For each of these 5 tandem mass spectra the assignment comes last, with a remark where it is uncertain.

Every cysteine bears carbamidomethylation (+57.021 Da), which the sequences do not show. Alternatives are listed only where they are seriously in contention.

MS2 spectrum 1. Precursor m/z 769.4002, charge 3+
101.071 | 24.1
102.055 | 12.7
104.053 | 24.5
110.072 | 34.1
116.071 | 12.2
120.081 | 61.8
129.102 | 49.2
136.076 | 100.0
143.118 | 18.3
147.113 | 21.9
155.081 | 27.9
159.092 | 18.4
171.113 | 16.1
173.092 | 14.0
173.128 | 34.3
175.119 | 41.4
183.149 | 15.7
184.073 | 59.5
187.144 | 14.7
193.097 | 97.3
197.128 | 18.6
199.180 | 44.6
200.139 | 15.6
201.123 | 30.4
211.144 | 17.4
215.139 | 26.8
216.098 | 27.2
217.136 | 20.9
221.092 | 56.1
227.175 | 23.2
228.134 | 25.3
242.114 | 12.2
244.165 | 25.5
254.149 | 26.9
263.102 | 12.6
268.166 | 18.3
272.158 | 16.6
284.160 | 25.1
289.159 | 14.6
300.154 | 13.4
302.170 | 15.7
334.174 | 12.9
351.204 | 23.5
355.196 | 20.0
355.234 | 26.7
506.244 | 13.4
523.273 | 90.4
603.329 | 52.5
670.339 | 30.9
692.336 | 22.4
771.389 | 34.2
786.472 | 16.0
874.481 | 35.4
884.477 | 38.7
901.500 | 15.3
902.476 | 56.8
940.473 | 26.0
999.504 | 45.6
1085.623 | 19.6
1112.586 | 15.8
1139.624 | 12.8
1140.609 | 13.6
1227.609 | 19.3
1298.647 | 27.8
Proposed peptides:
1) GYLTSLTASIADIDLTFPHNR isolated at M+1 (firm)
Mods: none | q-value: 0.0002 | Measured neutral mass: 2305.179 Da (M+1 peak)
Ion assignments:
101.071 | 24.1 unknown
102.055 | 12.7 unknown
104.053 | 24.5 unknown
110.072 | 34.1 imm. H
116.071 | 12.2 unknown
120.081 | 61.8 imm. F
129.102 | 49.2 unknown
136.076 | 100.0 imm. Y
143.118 | 18.3 unknown
147.113 | 21.9 unknown
155.081 | 27.9 unknown
159.092 | 18.4 unknown
171.113 | 16.1 unknown
173.092 | 14.0 unknown
173.128 | 34.3 unknown
175.119 | 41.4 y1
183.149 | 15.7 unknown
184.073 | 59.5 unknown
187.144 | 14.7 unknown
193.097 | 97.3 a2
197.128 | 18.6 unknown
199.180 | 44.6 unknown
200.139 | 15.6 unknown
201.123 | 30.4 unknown
211.144 | 17.4 unknown
215.139 | 26.8 unknown
216.098 | 27.2 unknown
217.136 | 20.9 unknown
221.092 | 56.1 b2
227.175 | 23.2 unknown
228.134 | 25.3 unknown
242.114 | 12.2 unknown
244.165 | 25.5 unknown
254.149 | 26.9 int(ASI-H2O)
263.102 | 12.6 unknown
268.166 | 18.3 unknown
272.158 | 16.6 int(ASI)
284.160 | 25.1 int(LTS-H2O)
289.159 | 14.6 y2
300.154 | 13.4 int(IAD)
302.170 | 15.7 int(LTS)
334.174 | 12.9 b3
351.204 | 23.5 unknown
355.196 | 20.0 unknown
355.234 | 26.7 unknown
506.244 | 13.4 y4-NH3
523.273 | 90.4 y4
603.329 | 52.5 unknown
670.339 | 30.9 y5
692.336 | 22.4 unknown
771.389 | 34.2 y6
786.472 | 16.0 unknown
874.481 | 35.4 unknown
884.477 | 38.7 y7
901.500 | 15.3 unknown
902.476 | 56.8 unknown
940.473 | 26.0 unknown
999.504 | 45.6 y8
1085.623 | 19.6 unknown
1112.586 | 15.8 y9
1139.624 | 12.8 unknown
1140.609 | 13.6 unknown
1227.609 | 19.3 y10
1298.647 | 27.8 y11

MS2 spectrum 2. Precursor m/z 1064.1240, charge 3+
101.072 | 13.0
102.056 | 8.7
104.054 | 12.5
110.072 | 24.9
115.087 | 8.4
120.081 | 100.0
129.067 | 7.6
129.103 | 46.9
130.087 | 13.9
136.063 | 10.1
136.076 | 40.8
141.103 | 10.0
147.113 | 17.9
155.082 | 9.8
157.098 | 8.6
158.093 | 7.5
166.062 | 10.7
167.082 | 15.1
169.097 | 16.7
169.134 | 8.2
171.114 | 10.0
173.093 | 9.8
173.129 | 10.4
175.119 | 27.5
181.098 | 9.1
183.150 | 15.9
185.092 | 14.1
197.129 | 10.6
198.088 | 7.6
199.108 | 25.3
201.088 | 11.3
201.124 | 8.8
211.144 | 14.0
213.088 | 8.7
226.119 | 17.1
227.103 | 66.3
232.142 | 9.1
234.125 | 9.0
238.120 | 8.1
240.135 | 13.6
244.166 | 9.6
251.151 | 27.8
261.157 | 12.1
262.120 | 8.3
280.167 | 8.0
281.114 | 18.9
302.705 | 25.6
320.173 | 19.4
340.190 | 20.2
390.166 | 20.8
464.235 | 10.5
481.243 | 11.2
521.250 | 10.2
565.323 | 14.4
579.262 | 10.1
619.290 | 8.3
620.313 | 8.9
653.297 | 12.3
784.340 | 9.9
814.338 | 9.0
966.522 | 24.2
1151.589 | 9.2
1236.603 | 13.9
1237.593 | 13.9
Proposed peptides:
1) IHS(ph)PDVAM(ox)SGAGGGGYFSNLTNSHDVGMTGR isolated at M+2 (tentative)
2) IHSPDVAM(ox)SGAGGGGYFSNLTNS(ph)HDVGMTGR isolated at M+2 (speculative)
The site of the modification is ambiguous.
Measured neutral mass: 3189.350 Da (M+2 peak)
Ion assignments (top candidate):
101.072 | 13.0 unknown
102.056 | 8.7 unknown
104.054 | 12.5 imm. M
110.072 | 24.9 imm. H
115.087 | 8.4 unknown
120.081 | 100.0 imm. F
129.067 | 7.6 unknown
129.103 | 46.9 unknown
130.087 | 13.9 unknown
136.063 | 10.1 unknown
136.076 | 40.8 imm. Y
141.103 | 10.0 unknown
147.113 | 17.9 unknown
155.082 | 9.8 unknown
157.098 | 8.6 unknown
158.093 | 7.5 y1-NH3
166.062 | 10.7 unknown
167.082 | 15.1 unknown
169.097 | 16.7 unknown
169.134 | 8.2 unknown
171.114 | 10.0 unknown
173.093 | 9.8 unknown
173.129 | 10.4 unknown
175.119 | 27.5 y1
181.098 | 9.1 unknown
183.150 | 15.9 unknown
185.092 | 14.1 unknown
197.129 | 10.6 unknown
198.088 | 7.6 unknown
199.108 | 25.3 unknown
201.088 | 11.3 unknown
201.124 | 8.8 unknown
211.144 | 14.0 unknown
213.088 | 8.7 unknown
226.119 | 17.1 unknown
227.103 | 66.3 unknown
232.142 | 9.1 y2
234.125 | 9.0 unknown
238.120 | 8.1 unknown
240.135 | 13.6 unknown
244.166 | 9.6 unknown
251.151 | 27.8 b2
261.157 | 12.1 unknown
262.120 | 8.3 unknown
280.167 | 8.0 unknown
281.114 | 18.9 unknown
302.705 | 25.6 unknown
320.173 | 19.4 b3-H3PO4
340.190 | 20.2 unknown
390.166 | 20.8 unknown
464.235 | 10.5 y4
481.243 | 11.2 unknown
521.250 | 10.2 y5
565.323 | 14.4 unknown
579.262 | 10.1 y11-NH3^2
619.290 | 8.3 unknown
620.313 | 8.9 y6
653.297 | 12.3 unknown
784.340 | 9.9 unknown
814.338 | 9.0 unknown
966.522 | 24.2 unknown
1151.589 | 9.2 unknown
1236.603 | 13.9 unknown
1237.593 | 13.9 unknown

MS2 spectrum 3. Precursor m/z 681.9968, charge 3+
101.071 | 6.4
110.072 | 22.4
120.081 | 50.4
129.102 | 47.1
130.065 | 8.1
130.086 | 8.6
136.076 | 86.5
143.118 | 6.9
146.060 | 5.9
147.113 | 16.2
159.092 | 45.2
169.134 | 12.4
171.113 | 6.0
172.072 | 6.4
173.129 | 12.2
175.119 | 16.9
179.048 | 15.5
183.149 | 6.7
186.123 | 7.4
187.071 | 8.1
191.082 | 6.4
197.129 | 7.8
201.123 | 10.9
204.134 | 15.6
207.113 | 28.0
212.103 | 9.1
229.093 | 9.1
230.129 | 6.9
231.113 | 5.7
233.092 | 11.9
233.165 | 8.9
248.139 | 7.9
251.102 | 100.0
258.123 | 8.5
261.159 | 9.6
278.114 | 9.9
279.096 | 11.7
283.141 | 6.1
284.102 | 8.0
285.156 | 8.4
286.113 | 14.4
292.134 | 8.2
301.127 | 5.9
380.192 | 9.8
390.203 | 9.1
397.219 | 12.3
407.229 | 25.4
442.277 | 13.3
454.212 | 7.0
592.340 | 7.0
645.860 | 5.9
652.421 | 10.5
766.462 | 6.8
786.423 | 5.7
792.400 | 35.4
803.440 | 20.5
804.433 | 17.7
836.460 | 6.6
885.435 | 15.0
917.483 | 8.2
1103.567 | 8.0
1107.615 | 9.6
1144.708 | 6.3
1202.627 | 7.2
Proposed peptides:
1) DYYNNGIVWNPNGKPYK isolated at M+2 (tentative)
2) DYYNN(deam)GIVWNPNGKPYK isolated at M+1 (tentative)
3) DYYN(deam)NGIVWNPNGKPYK isolated at M+1 (speculative)
The 1 Da shift has two readings: isotope or deamidation.
Measured neutral mass: 2042.969 Da (M+2 peak)
Ion assignments (top candidate):
101.071 | 6.4 unknown
110.072 | 22.4 unknown
120.081 | 50.4 unknown
129.102 | 47.1 y1-H2O
130.065 | 8.1 unknown
130.086 | 8.6 y1-NH3
136.076 | 86.5 imm. Y
143.118 | 6.9 int(GI-CO)
146.060 | 5.9 unknown
147.113 | 16.2 y1
159.092 | 45.2 imm. W
169.134 | 12.4 unknown
171.113 | 6.0 int(GI)
172.072 | 6.4 int(NG)
173.129 | 12.2 unknown
175.119 | 16.9 unknown
179.048 | 15.5 unknown
183.149 | 6.7 unknown
186.123 | 7.4 int(GK)
187.071 | 8.1 unknown
191.082 | 6.4 unknown
197.129 | 7.8 unknown
201.123 | 10.9 unknown
204.134 | 15.6 unknown
207.113 | 28.0 unknown
212.103 | 9.1 int(NP)
229.093 | 9.1 int(NN)
230.129 | 6.9 unknown
231.113 | 5.7 unknown
233.092 | 11.9 unknown
233.165 | 8.9 unknown
248.139 | 7.9 unknown
251.102 | 100.0 a2
258.123 | 8.5 unknown
261.159 | 9.6 unknown
278.114 | 9.9 int(YN)
279.096 | 11.7 b2
283.141 | 6.1 unknown
284.102 | 8.0 unknown
285.156 | 8.4 int(NGI)
286.113 | 14.4 int(NNG)
292.134 | 8.2 unknown
301.127 | 5.9 int(WN)
380.192 | 9.8 unknown
390.203 | 9.1 y3-NH3
397.219 | 12.3 int(PNGK)
407.229 | 25.4 y3
442.277 | 13.3 unknown
454.212 | 7.0 unknown
592.340 | 7.0 y5
645.860 | 5.9 unknown
652.421 | 10.5 unknown
766.462 | 6.8 unknown
786.423 | 5.7 y7-NH3
792.400 | 35.4 y14-NH3^2
803.440 | 20.5 y7
804.433 | 17.7 unknown
836.460 | 6.6 unknown
885.435 | 15.0 unknown
917.483 | 8.2 y8
1103.567 | 8.0 y9
1107.615 | 9.6 unknown
1144.708 | 6.3 unknown
1202.627 | 7.2 y10

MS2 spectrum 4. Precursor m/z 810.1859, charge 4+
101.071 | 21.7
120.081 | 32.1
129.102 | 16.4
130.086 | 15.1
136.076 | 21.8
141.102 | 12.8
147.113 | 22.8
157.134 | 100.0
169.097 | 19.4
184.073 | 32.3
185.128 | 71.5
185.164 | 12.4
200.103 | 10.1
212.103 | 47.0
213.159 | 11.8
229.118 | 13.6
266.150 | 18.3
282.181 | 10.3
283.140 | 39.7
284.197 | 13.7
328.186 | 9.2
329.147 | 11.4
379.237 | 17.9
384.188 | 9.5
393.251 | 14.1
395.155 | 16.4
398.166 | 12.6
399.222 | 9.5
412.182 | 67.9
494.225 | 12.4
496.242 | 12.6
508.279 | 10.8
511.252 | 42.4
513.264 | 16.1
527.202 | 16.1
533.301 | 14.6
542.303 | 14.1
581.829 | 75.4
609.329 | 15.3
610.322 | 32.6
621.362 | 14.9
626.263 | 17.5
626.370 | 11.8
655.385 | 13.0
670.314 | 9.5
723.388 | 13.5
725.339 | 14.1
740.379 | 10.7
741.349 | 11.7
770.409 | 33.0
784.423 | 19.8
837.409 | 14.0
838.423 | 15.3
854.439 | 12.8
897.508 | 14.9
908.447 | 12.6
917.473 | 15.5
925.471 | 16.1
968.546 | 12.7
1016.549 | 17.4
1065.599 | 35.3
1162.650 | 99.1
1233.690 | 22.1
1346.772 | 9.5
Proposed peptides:
1) AIVDNLNNAQLDPNAEVVIAPPALYLDFVK isolated at M+1 (good)
2) AIVDNLNNAQLDPN(deam)AEVVIAPPALYLDFVK (speculative)
The 1 Da shift has two readings: isotope or deamidation.
Mods: none | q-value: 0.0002 | Measured neutral mass: 3236.714 Da (M+1 peak)
Ion assignments (top candidate):
101.071 | 21.7 imm. Q
120.081 | 32.1 imm. F
129.102 | 16.4 y1-H2O
130.086 | 15.1 y1-NH3
136.076 | 21.8 imm. Y
141.102 | 12.8 int(AP-CO)
147.113 | 22.8 y1
157.134 | 100.0 a2
169.097 | 19.4 int(AP)
184.073 | 32.3 unknown
185.128 | 71.5 b2
185.164 | 12.4 int(IV-CO)
200.103 | 10.1 int(AQ)
212.103 | 47.0 int(PN)
213.159 | 11.8 int(IV)
229.118 | 13.6 int(LD)
266.150 | 18.3 int(APP)
282.181 | 10.3 int(IAP)
283.140 | 39.7 int(PNA)
284.197 | 13.7 b3
328.186 | 9.2 int(IVD)
329.147 | 11.4 int(VDN)
379.237 | 17.9 int(IAPP)
384.188 | 9.5 unknown
393.251 | 14.1 y3
395.155 | 16.4 unknown
398.166 | 12.6 int(DPNA)
399.222 | 9.5 b4
412.182 | 67.9 int(PNAE)
494.225 | 12.4 unknown
496.242 | 12.6 b5-NH3
508.279 | 10.8 y4
511.252 | 42.4 int(PNAEV)
513.264 | 16.1 b5
527.202 | 16.1 unknown
533.301 | 14.6 y9^2
542.303 | 14.1 unknown
581.829 | 75.4 y10^2
609.329 | 15.3 b6-NH3
610.322 | 32.6 int(PNAEVV)
621.362 | 14.9 y5
626.263 | 17.5 unknown
626.370 | 11.8 unknown
655.385 | 13.0 int(PPALYL)
670.314 | 9.5 unknown
723.388 | 13.5 unknown
725.339 | 14.1 unknown
740.379 | 10.7 unknown
741.349 | 11.7 unknown
770.409 | 33.0 unknown
784.423 | 19.8 y6
837.409 | 14.0 b8-NH3
838.423 | 15.3 unknown
854.439 | 12.8 b8
897.508 | 14.9 y7
908.447 | 12.6 b9-NH3
917.473 | 15.5 unknown
925.471 | 16.1 b9
968.546 | 12.7 y8
1016.549 | 17.4 unknown
1065.599 | 35.3 y9
1162.650 | 99.1 y10
1233.690 | 22.1 y11
1346.772 | 9.5 y12

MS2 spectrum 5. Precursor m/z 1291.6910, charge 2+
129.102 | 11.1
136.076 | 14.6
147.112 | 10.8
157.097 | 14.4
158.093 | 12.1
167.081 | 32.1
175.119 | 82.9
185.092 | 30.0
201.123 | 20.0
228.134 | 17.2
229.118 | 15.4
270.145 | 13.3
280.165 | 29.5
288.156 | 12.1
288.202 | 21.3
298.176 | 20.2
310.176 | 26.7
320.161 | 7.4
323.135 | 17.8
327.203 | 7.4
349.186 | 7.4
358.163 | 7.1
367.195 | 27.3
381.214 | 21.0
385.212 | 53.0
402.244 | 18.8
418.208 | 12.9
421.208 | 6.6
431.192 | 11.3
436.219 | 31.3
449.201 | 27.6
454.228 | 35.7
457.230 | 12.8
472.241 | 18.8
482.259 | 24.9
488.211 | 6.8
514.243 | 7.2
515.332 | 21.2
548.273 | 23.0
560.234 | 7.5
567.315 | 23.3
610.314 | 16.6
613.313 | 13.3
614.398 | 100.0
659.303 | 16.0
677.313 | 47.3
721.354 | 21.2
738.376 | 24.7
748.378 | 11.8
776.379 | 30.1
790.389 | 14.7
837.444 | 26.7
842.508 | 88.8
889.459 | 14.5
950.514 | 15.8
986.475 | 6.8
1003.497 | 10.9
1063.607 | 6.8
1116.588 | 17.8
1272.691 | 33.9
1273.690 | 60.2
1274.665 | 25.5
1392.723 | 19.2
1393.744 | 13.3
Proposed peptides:
1) PSLSSISGPTYVNSQLLVQQTAYK isolated at M+1 (good)
2) PSLSSISGPTYVN(deam)SQLLVQQTAYK (speculative)
The 1 Da shift has two readings: isotope or deamidation.
Mods: none | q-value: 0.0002 | Measured neutral mass: 2581.367 Da (M+1 peak)
Ion assignments (top candidate):
129.102 | 11.1 y1-H2O
136.076 | 14.6 imm. Y
147.112 | 10.8 y1
157.097 | 14.4 a2
158.093 | 12.1 unknown
167.081 | 32.1 b2-H2O
175.119 | 82.9 unknown
185.092 | 30.0 b2
201.123 | 20.0 unknown
228.134 | 17.2 unknown
229.118 | 15.4 unknown
270.145 | 13.3 int(SLS-H2O)
280.165 | 29.5 b3-H2O
288.156 | 12.1 int(SLS)
288.202 | 21.3 unknown
298.176 | 20.2 b3
310.176 | 26.7 y2
320.161 | 7.4 unknown
323.135 | 17.8 unknown
327.203 | 7.4 unknown
349.186 | 7.4 unknown
358.163 | 7.1 unknown
367.195 | 27.3 b4-H2O
381.214 | 21.0 y3
385.212 | 53.0 b4
402.244 | 18.8 unknown
418.208 | 12.9 unknown
421.208 | 6.6 unknown
431.192 | 11.3 unknown
436.219 | 31.3 unknown
449.201 | 27.6 unknown
454.228 | 35.7 b5-H2O
457.230 | 12.8 unknown
472.241 | 18.8 b5
482.259 | 24.9 y4
488.211 | 6.8 unknown
514.243 | 7.2 unknown
515.332 | 21.2 unknown
548.273 | 23.0 unknown
560.234 | 7.5 unknown
567.315 | 23.3 b6-H2O
610.314 | 16.6 y5
613.313 | 13.3 unknown
614.398 | 100.0 unknown
659.303 | 16.0 unknown
677.313 | 47.3 unknown
721.354 | 21.2 y6-NH3
738.376 | 24.7 y6
748.378 | 11.8 unknown
776.379 | 30.1 unknown
790.389 | 14.7 unknown
837.444 | 26.7 y7
842.508 | 88.8 unknown
889.459 | 14.5 unknown
950.514 | 15.8 y8
986.475 | 6.8 unknown
1003.497 | 10.9 unknown
1063.607 | 6.8 y9
1116.588 | 17.8 unknown
1272.691 | 33.9 unknown
1273.690 | 60.2 unknown
1274.665 | 25.5 unknown
1392.723 | 19.2 y12
1393.744 | 13.3 unknown

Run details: The specimen is from Neurospora crassa. Enzyme: trypsin. Measured on Q Exactive.